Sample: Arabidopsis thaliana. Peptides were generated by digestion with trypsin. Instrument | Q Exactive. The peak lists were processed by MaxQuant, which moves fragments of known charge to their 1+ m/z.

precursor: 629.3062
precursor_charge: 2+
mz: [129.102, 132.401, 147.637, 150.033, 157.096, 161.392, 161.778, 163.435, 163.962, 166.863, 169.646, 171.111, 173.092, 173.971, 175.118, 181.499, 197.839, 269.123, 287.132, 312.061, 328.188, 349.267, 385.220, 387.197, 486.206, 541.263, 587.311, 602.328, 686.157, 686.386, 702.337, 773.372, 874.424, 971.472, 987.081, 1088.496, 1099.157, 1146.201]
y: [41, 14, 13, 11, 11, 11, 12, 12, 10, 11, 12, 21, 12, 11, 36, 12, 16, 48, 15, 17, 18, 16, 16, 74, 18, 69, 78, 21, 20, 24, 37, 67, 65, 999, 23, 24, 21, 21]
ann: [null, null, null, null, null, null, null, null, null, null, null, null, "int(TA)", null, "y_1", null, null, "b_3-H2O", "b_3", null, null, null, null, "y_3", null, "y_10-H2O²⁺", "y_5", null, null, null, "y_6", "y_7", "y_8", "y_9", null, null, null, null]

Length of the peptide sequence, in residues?
Residues: 12.

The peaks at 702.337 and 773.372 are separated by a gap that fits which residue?
Measured gap 71.035 versus residue mass 71.037: a match to alanine (A).

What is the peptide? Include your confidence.
1) ASQPTADSLPDR (prob. 99%)